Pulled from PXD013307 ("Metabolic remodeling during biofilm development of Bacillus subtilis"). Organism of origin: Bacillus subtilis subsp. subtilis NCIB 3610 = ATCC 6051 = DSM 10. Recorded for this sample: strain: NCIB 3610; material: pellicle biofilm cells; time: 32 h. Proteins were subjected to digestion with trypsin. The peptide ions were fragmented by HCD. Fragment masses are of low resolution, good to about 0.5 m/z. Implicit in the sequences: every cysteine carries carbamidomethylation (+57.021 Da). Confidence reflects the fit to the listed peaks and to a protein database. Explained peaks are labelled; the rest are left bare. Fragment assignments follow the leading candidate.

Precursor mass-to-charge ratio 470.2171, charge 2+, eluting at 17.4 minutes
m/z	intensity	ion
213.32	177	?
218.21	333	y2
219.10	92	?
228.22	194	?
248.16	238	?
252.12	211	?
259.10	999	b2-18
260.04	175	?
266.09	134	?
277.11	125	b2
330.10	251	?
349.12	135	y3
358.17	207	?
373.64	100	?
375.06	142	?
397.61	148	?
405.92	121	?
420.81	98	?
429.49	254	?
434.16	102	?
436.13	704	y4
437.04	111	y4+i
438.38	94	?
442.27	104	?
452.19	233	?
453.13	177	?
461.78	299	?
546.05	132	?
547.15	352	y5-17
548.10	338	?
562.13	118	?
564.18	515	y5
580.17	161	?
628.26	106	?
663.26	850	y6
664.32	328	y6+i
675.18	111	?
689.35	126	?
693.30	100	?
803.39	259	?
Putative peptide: EM(ox)VQSMAK, 0.99
Modified residues: oxidation on M2; Monoisotopic mass: 938.4201 Da; Precursor mass error: -0.5 ppm; Explained intensity: 47%; Cleavages seen: 5 of 7; Organism: Bacillus subtilis; Stretches of unproven order: E1-M2, A7-K8